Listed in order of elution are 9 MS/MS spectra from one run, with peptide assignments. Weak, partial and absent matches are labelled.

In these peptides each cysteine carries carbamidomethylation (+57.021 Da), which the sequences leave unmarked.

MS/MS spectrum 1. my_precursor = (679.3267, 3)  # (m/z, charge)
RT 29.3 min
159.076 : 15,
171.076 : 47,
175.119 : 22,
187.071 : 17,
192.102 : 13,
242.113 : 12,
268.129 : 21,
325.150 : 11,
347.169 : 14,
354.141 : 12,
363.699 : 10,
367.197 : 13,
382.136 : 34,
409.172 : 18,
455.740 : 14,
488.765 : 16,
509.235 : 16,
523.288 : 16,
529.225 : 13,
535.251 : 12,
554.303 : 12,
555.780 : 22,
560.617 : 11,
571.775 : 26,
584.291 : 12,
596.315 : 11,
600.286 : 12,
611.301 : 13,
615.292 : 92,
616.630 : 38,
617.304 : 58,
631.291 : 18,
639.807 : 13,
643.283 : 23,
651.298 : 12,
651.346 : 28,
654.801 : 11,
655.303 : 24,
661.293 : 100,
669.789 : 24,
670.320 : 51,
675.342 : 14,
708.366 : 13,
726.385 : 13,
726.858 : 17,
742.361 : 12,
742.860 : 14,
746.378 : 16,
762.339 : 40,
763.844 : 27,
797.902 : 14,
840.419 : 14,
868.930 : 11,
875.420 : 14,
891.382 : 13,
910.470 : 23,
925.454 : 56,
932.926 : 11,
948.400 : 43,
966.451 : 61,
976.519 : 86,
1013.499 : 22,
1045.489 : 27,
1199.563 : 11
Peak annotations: y1 at 175.119; y6 at 675.342; y7 at 746.378; y11(2+) at 571.775; y12 at 1199.563; y12(2+) at 600.286; y15(2+) at 742.361; y17(2+) at 840.419; y18(2+) at 868.930; y19(2+) at 925.454; y19(3+) at 617.304; b2 at 187.071; y13-H2O(2+) at 655.303; b6-H2O at 535.251; a2 at 159.076; y15(2+) M+1 at 742.860
Peptide call: GEP[Oxidation]GPVGVQGP[Oxidation]P[Oxidation]GP[Oxidation]AGEEGKR
Est. probability: 40%
Also possible: anything else (confidence 60%)

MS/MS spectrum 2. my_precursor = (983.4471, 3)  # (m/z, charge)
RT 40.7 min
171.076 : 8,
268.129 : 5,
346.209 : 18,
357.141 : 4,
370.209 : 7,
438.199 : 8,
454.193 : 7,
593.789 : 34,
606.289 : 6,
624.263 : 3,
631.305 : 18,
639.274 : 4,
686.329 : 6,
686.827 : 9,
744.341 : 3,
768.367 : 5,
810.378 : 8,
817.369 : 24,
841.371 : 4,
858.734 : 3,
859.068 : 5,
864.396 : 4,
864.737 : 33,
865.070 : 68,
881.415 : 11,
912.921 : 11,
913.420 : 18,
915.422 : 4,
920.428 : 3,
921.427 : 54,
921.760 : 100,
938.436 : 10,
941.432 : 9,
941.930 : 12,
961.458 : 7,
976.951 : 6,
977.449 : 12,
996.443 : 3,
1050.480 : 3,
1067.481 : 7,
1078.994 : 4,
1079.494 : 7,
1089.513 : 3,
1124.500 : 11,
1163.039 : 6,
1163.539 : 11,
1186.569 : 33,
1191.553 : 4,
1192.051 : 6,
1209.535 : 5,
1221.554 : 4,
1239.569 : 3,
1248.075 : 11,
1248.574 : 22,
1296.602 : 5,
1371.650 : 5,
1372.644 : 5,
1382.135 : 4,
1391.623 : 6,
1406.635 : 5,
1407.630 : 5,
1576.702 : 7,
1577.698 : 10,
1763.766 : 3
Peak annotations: y4 at 346.209; y7 at 631.305; y9 at 817.369; y13 at 1186.569; y13(2+) at 593.789; y15 at 1371.650; y15(2+) at 686.329; y19(2+) at 864.396; y20(2+) at 912.921; y21(2+) at 941.432; y22(2+) at 976.951; y23(2+) at 1050.480; y24(2+) at 1078.994; y26(2+) at 1163.039; y27(2+) at 1191.553; y28(2+) at 1248.075; y29(2+) at 1296.602; y31(3+) at 921.427; b4 at 357.141; b5 at 454.193; b7 at 624.263; b11 at 996.443; b12 at 1067.481; b13 at 1124.500; b14 at 1221.554; b16 at 1391.623; b18 at 1577.698; y28-NH3(2+) at 1239.569; prec-H2O(3+) at 977.449; int(P[Oxidation]GP) at 268.129; int(P[Oxidation]GAK) at 370.209; int(P[Oxidation]GPP[Oxidation]G) at 438.199; y15(2+) M+1 at 686.827; y20(2+) M+1 at 913.420; y31(3+) M+1 at 921.760; y21(2+) M+1 at 941.930; y24(2+) M+1 at 1079.494; y26(2+) M+1 at 1163.539; y27(2+) M+1 at 1192.051; y28(2+) M+1 at 1248.574; y15 M+1 at 1372.644
Peptide call: GEP[Oxidation]GPP[Oxidation]GPAGFAGPP[Oxidation]GADGQP[Oxidation]GAKGEP[Oxidation]GDAGAK
Est. probability: 70%
Also possible: anything else (confidence 30%)

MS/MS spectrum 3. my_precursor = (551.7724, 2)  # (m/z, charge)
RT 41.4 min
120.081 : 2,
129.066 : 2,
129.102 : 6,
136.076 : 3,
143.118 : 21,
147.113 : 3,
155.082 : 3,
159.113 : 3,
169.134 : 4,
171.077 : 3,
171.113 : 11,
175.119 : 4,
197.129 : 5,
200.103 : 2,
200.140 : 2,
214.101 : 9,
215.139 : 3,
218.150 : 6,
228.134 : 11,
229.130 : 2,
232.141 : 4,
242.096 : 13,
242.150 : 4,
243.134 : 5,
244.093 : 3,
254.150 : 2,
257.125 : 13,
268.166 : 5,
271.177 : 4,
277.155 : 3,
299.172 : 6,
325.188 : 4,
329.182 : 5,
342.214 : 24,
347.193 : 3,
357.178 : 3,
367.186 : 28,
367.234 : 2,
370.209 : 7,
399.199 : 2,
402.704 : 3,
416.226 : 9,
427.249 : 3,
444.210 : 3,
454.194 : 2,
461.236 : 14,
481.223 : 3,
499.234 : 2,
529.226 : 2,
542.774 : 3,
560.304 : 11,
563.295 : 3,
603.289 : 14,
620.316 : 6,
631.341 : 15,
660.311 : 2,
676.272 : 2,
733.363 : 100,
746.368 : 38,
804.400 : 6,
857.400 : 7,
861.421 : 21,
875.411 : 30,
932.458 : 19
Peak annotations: y1 at 147.113; y2 at 218.150; y3 at 347.193; y4 at 461.236; y5 at 560.304; y6 at 631.341; y7 at 746.368; y8 at 875.411; b3 at 228.134; b4 at 357.178; y1-H2O at 129.102; y3-H2O at 329.182; y4-NH3 at 444.210; y8-H2O at 857.400; b5-H2O at 454.194; a3 at 200.140
Peptide call: GGLEDAVNEAK
Est. probability: 99%
Formula: C45H75N13O19
Error: +0.0 ppm
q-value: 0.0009
Species: Homo sapiens
Specificity: one end was not made by the enzyme
Order not fixed by the main ion series: G1-L3

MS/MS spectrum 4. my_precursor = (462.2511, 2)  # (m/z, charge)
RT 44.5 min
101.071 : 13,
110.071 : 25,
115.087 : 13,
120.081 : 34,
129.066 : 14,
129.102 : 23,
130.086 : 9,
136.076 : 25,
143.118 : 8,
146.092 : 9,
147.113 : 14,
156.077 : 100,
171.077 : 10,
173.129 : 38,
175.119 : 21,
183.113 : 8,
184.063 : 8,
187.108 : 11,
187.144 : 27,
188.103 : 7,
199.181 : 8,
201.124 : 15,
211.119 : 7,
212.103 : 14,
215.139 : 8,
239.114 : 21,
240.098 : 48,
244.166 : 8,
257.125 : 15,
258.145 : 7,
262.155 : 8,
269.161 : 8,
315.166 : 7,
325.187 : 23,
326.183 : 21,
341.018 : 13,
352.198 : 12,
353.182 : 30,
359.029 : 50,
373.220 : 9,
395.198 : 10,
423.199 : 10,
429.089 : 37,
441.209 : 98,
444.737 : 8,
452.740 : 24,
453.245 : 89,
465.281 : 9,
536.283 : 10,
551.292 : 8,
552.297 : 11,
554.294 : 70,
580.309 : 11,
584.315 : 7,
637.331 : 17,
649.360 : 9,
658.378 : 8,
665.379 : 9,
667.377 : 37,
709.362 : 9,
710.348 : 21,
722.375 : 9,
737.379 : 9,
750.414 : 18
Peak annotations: y1 at 156.077; y2 at 269.161; y3 at 326.183; y4 at 441.209; y5 at 554.294; y6 at 667.377; b2 at 257.125; y4-H2O at 423.199; y4-H2O(2+) at 212.103; y5-H2O at 536.283; y6-H2O(2+) at 325.187; b2-H2O at 239.114; b2-NH3 at 240.098; b3-H2O at 352.198; b3-NH3 at 353.182; b4-H2O at 465.281; b5-H2O at 580.309; b6-H2O at 637.331; b7-H2O at 750.414; a1 at 101.071; prec-H2O(2+) at 453.245; imm. H at 110.071
Peptide call: QQILDGLH
Est. probability: 99%
Formula: C40H66N12O13
Error: +0.5 ppm
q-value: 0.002
Species: Homo sapiens
Specificity: one end was not made by the enzyme
Order not fixed by the main ion series: none

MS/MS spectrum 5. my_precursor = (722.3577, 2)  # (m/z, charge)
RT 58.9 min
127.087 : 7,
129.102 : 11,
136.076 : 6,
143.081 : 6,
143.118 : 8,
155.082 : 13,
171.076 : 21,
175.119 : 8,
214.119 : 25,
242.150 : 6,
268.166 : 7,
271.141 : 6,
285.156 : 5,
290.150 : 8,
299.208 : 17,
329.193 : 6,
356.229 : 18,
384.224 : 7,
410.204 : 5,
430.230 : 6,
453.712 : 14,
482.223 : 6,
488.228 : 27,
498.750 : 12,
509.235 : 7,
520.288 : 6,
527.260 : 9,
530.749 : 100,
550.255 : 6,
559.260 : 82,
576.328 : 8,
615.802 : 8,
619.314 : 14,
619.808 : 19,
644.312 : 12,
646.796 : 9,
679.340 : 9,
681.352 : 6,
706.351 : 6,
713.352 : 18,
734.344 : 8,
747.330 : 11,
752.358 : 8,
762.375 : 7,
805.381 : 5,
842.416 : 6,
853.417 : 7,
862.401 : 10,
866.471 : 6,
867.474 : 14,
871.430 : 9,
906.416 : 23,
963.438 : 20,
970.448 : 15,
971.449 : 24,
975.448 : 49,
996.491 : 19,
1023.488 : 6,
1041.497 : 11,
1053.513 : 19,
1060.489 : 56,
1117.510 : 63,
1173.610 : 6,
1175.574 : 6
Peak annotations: y1 at 175.119; y3 at 329.193; y8 at 906.416; y8(2+) at 453.712; y9 at 963.438; y9(2+) at 482.223; y10 at 1060.489; y10(2+) at 530.749; y11 at 1117.510; y11(2+) at 559.260; y12(2+) at 615.802; y13(2+) at 644.312; b3 at 214.119; b5 at 384.224; y8-CH4SO at 842.416; y10-CH4SO at 996.491; y10-CH4SO(2+) at 498.750; y11-CH4SO at 1053.513; y11-CH4SO(2+) at 527.260; b7-H2O at 520.288; a2 at 129.102; a5 at 356.229; prec-H2O(2+) at 713.352; int(GP-CO) at 127.087; int(GP) at 155.082; int(LGP) at 268.166
Peptide call: GVGLGPGPM[Dioxidation]GLM[Oxidation]GPR
Est. probability: 65%
Also possible: GVGLGPGP[Oxidation]M[Dioxidation]GLMGPR (confidence 20%); anything else (confidence 15%)
Species: Homo sapiens

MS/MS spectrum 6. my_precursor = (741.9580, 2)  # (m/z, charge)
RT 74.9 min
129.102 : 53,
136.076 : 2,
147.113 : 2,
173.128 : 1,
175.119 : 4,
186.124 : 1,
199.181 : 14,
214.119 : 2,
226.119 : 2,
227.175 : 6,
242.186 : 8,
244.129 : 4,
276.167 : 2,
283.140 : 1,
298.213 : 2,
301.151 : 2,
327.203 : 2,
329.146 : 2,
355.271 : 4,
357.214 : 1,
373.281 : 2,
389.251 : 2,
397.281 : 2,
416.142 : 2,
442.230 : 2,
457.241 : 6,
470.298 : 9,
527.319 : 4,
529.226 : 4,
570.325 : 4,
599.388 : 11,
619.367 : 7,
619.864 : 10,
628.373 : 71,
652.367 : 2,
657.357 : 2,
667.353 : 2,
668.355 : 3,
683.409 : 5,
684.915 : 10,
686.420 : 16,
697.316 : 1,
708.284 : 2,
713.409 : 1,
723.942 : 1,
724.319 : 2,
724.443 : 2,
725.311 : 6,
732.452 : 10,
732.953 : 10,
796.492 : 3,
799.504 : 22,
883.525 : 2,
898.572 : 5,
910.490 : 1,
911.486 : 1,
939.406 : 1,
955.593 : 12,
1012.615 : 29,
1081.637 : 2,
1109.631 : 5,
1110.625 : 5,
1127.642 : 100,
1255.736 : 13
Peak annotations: y1 at 175.119; y2 at 276.167; y3 at 389.251; y5 at 599.388; y6 at 686.420; y7 at 799.504; y8 at 898.572; y9 at 955.593; y10 at 1012.615; y11 at 1127.642; y12 at 1255.736; y12(2+) at 628.373; y13(2+) at 684.915; b2 at 227.175; b3 at 355.271; b4 at 470.298; b5 at 527.319; b7 at 683.409; b8 at 796.492; b9 at 883.525; y11-H2O at 1109.631; y11-NH3 at 1110.625; y12-H2O(2+) at 619.367; y12-NH3(2+) at 619.864; a2 at 199.181; prec-H2O(2+) at 732.452; int(GGV) at 214.119; int(LK) at 242.186; int(KD) at 244.129; int(KDG) at 301.151; int(GGVL) at 327.203; int(DGGV) at 329.146; int(LKD) at 357.214; prec-H2O(2+) M+1 at 732.953
Peptide call: LLKDGGVLSPILTR isolated at M+1
Est. probability: 99%
Formula: C67H120N18O19
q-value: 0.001
Species: Homo sapiens
Order not fixed by the main ion series: P10-I11

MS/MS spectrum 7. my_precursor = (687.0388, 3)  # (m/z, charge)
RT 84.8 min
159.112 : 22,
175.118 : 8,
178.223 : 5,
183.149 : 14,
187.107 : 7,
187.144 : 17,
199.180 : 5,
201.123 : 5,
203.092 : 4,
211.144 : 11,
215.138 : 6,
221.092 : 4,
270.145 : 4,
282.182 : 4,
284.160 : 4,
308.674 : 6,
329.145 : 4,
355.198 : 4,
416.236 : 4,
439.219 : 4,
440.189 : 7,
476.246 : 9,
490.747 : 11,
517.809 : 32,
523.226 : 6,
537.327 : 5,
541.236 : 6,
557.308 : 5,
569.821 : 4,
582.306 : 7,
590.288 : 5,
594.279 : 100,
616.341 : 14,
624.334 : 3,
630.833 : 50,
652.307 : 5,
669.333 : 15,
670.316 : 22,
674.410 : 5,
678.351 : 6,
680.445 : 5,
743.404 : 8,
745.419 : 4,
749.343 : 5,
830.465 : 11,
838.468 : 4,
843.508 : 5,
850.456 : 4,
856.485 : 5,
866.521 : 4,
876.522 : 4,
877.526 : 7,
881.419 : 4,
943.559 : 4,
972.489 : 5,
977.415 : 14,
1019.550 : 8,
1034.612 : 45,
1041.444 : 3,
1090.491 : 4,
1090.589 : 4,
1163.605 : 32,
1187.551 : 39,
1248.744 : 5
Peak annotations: y1 at 175.118; y8 at 866.521; y10 at 1034.612; y10(2+) at 517.809; y12 at 1248.744; y13(2+) at 674.410; b2 at 221.092
Peptide call: YGYNN[Deamidated]VVTIPAGATHILVR
Est. probability: 45%
Also possible: YGYN[Deamidated]NVVTIPAGATHILVR (confidence 35%); anything else (confidence 20%)

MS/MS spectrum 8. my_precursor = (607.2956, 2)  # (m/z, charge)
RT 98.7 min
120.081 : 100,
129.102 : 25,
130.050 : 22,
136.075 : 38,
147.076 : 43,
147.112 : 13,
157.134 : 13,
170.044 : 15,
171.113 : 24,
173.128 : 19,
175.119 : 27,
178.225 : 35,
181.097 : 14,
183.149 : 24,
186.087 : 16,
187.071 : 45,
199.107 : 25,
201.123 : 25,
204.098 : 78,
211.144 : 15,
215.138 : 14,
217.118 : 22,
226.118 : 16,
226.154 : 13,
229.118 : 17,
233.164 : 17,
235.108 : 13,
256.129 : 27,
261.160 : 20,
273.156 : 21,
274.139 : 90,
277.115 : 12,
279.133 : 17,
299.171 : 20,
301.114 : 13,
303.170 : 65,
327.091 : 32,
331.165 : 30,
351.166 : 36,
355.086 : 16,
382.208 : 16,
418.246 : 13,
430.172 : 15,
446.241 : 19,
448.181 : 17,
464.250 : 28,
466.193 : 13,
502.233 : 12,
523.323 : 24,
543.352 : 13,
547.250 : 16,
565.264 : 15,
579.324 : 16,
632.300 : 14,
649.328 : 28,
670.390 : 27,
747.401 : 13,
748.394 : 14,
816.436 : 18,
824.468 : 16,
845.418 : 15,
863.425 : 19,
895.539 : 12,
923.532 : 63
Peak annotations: y1 at 147.076; y2 at 204.098; y3 at 351.166; y4 at 464.250; y6 at 649.328; y7 at 748.394; b5 at 466.193; b6 at 565.264; b9 at 863.425; y1-NH3 at 130.050; y2-H2O at 186.087; y2-NH3 at 187.071; y4-H2O at 446.241; y6-NH3 at 632.300; b4-H2O at 301.114; b5-H2O at 448.181; b6-H2O at 547.250; b9-H2O at 845.418; int(GQL) at 299.171; imm. F at 120.081
Peptide call: SGSSFVGQLFGQ
Est. probability: 99%
Formula: C54H80N14O18
Error: -0.7 ppm
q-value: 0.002
Species: Homo sapiens
Specificity: one end was not made by the enzyme
Order not fixed by the main ion series: S1-F5, G7-Q8

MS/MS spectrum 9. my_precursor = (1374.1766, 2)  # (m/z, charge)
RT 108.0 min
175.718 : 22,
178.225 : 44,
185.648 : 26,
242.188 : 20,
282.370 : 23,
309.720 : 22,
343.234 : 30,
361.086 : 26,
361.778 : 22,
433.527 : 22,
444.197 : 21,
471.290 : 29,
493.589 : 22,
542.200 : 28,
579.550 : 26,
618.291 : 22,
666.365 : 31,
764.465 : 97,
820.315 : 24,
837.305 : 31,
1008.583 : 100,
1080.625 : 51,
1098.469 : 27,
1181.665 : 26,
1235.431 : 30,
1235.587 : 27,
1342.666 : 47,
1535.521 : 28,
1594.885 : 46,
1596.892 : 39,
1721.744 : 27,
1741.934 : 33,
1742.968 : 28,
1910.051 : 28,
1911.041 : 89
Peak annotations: y3 at 343.234; y5 at 471.290; y8 at 764.465; y10 at 1008.583; y16 at 1594.885; y17 at 1741.934; y19 at 1910.051; b8 at 837.305; b17-NH3 at 1721.744; y19 M+1 at 1911.041
Peptide call: N[Deamidated]GGPAYEM[Oxidation]PAFTAELTAPFPPVGAPVK isolated at M+1
Est. probability: 90%
Formula: C127H188N28O38S
Species: Homo sapiens
Order not fixed by the main ion series: N1-M8, P9-A10, T12-A17, P18-F19, P20-V22, G23-A24, P25-K27

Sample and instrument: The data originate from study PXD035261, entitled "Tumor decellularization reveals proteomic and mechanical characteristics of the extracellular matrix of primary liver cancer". organism=Homo sapiens. The digesting enzyme was trypsin. The spectra come from Orbitrap Fusion Lumos, and fragmentation was by HCD.